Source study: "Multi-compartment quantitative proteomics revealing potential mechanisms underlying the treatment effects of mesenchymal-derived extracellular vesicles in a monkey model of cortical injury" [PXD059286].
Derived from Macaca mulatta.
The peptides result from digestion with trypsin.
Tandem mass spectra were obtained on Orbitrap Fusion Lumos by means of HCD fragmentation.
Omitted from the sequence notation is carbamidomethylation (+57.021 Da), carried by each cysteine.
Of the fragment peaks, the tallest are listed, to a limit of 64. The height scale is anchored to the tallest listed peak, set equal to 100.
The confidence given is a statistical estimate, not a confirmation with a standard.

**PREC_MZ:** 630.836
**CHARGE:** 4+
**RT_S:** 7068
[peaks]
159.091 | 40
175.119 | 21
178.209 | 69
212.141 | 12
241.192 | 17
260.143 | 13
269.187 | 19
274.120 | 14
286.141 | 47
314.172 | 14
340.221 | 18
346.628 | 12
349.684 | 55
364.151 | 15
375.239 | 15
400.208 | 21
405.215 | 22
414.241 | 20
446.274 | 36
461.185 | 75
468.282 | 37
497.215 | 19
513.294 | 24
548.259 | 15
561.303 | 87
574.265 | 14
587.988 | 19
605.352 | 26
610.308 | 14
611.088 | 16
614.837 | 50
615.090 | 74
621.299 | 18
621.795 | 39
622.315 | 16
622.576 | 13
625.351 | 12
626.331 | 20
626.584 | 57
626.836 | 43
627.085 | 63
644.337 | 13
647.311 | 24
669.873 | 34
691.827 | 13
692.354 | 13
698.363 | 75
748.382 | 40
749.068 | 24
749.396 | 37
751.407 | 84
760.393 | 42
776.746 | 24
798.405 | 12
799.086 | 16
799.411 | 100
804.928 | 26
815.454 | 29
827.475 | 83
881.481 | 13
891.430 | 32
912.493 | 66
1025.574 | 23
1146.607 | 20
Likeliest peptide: KM(+15.99)LEEIMKYEALILTHDASIR
Probability: 98%
Close rivals: none found
Modified residues: oxidation on M2; Calculated mass: 2519.3128 Da; Intensity explained: 64%; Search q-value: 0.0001
Peak assignments: 175.119 y(1), 375.239 y(3), 446.274 y(4), 561.303 y(5), 698.363 y(6), 349.684 y(6)(2+), 799.411 y(7), 400.208 y(7)(2+), 912.493 y(8), 1025.574 y(9), 513.294 y(9)(2+), 605.352 y(11)(2+), 669.873 y(12)(2+), 751.407 y(13)(2+), 815.454 y(14)(2+), 625.351 y(16)(3+), 749.068 y(19)(3+), 647.311 b(5), 760.393 b(6), 891.430 b(7), 691.827 b(11)(2+), 748.382 b(12)(2+), 804.928 b(13)(2+), 692.354 b(17)(3+), 212.141 b(2)-64, 614.837 parent-64(4+), 626.331 parent-18(4+), 626.584 parent-17(4+), 260.143 internal-MK, 314.172 internal-EAL, 364.151 internal-YEA, 615.090 parent-64(4+) 13C, 626.836 parent-17(4+) 13C, 627.085 parent-17(4+) 13C2, 749.396 y(19)(3+) 13C